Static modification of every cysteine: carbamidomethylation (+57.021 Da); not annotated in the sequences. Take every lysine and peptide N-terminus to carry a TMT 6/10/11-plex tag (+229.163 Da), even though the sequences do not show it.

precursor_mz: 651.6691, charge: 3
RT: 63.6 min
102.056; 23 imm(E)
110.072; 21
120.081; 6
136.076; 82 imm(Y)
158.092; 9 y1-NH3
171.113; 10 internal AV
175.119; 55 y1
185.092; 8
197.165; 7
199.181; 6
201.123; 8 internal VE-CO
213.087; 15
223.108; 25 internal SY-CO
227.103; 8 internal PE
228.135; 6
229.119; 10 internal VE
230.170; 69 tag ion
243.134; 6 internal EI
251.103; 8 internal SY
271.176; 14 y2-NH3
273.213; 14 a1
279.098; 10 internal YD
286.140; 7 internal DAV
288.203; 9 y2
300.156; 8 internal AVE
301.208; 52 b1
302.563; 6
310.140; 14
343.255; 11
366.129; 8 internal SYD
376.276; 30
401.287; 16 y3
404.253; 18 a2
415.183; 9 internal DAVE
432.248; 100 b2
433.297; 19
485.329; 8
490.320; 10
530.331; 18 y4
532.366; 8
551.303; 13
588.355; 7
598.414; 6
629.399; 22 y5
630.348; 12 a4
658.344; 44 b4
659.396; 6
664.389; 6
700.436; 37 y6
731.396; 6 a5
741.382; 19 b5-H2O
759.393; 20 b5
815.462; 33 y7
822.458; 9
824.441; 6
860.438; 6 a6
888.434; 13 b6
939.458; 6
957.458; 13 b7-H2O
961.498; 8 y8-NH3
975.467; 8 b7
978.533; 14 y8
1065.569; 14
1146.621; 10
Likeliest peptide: AMPETESYDAVEIIR
Probability: 99%
Modified residues: only the fixed ones | Elemental formula: C82[13C]4H138N19[15N]O29S | Calculated monoisotopic mass: 1951.9764 Da | Mass error: +4.6 ppm | Share of listed intensity explained: 77% | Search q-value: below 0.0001 | Protein: Xin actin-binding repeat-containing protein 2 (Xirp2, Q4U4S6) | Residues: 3023-3037 | Organism: Mus musculus | Observed mass: 1951.985 Da

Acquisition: This one is from Mus musculus. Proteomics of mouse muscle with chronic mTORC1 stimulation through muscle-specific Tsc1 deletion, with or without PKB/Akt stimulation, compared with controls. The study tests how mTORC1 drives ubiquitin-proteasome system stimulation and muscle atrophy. Experimental condition: material: skeletal muscle. The enzyme used for digestion was trypsin. Instrument: Q Exactive HF.